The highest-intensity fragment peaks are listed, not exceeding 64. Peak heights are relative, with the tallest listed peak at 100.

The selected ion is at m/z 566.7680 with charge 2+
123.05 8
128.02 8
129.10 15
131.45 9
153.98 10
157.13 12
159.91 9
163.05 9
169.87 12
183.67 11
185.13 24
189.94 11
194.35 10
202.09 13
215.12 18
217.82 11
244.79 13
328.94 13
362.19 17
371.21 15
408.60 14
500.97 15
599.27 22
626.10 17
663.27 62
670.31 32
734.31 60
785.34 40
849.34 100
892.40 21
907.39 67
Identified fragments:
m/z 663.27: y5
m/z 734.31: y6 +A
m/z 849.34: y7 +D
m/z 185.13: b2 +AL
m/z 670.31: y6-CH4SO
m/z 785.34: y7-CH4SO
m/z 157.13: a2
ID: ALVDAPDM(ox)ER, probability 0.90
Modifications: oxidation on M8
Theoretical neutral mass: 1131.5230 Da
Mass error: -1.4 ppm
Bond coverage: 4 of 9
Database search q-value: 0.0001

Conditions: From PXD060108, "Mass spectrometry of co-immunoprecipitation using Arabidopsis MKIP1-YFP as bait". The origin of the sample is Arabidopsis thaliana. Sample conditions: strain: Col-0; extract: anti-YFP co-immunoprecipitate. The protease here was trypsin. Instrument of acquisition: Q Exactive. These are deconvoluted peaks, so an ion of higher charge, the precursor included, can appear at its 1+ m/z.